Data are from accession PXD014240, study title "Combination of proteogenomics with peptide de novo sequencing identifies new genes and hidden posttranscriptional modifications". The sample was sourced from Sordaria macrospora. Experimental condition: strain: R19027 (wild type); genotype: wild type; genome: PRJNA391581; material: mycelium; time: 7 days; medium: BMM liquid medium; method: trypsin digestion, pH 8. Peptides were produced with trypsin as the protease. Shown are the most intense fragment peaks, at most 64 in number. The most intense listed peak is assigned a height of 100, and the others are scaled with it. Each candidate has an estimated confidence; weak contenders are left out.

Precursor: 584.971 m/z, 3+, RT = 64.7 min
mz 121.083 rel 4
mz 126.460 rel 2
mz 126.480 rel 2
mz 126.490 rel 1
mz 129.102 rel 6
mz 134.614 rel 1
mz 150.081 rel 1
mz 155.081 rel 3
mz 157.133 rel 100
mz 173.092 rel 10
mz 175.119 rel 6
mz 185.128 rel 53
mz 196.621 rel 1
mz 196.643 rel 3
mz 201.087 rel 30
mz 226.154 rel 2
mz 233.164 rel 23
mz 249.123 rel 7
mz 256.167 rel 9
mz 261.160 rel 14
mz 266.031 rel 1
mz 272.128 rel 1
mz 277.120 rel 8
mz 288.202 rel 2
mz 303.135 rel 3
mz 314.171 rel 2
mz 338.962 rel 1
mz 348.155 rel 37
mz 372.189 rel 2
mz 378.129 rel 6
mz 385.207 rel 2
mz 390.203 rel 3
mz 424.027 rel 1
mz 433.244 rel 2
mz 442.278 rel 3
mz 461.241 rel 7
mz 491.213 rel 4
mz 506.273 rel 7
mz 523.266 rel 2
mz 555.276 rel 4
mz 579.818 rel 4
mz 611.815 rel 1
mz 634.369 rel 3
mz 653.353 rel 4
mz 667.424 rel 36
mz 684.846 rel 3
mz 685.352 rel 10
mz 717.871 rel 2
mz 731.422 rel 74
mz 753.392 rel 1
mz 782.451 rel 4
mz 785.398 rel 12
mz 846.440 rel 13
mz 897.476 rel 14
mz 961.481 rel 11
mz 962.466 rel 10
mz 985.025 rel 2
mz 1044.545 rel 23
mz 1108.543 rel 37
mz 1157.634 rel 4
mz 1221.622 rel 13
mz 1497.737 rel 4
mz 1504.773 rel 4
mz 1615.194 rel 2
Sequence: ALAEFLFDDPKAM[+15.9949]IR - 0.99
PTMs: oxidation on M13 | Chemical formula: C80H125N19O23S | Calculated monoisotopic mass: 1751.8916 Da | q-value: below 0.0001 | Protein: Clp R domain-containing protein (SMACR_08097, A0A8S8ZQW4) | Position in protein: 647-661 | Species: Sordaria macrospora
What each peak is:
175.119 y1 +R
288.202 y2 +I
506.273 y4 +AM[+15.9949]
634.369 y5 +K
731.422 y6 +P
846.440 y7 +D
961.481 y8 +D
1108.543 y9 +F
1221.622 y10 +L
684.846 y11^2 +F
1497.737 y12 +E
185.128 b2 +AL
256.167 b3 +A
385.207 b4 +E
442.278 y4-CH4SO
667.424 y6-CH4SO
782.451 y7-CH4SO
897.476 y8-CH4SO
1044.545 y9-CH4SO
1157.634 y10-CH4SO
1504.773 y13-CH4SO
157.133 a2
173.092 int AE-CO
201.087 int AE
226.154 int PK
233.164 int FL-CO
249.123 int EF-CO
261.160 int FL
277.120 int EF
314.171 int LAE
348.155 int AEF
372.189 int EFL-H2O
378.129 int FDD
390.203 int EFL
461.241 int LAEF
491.213 int LFDD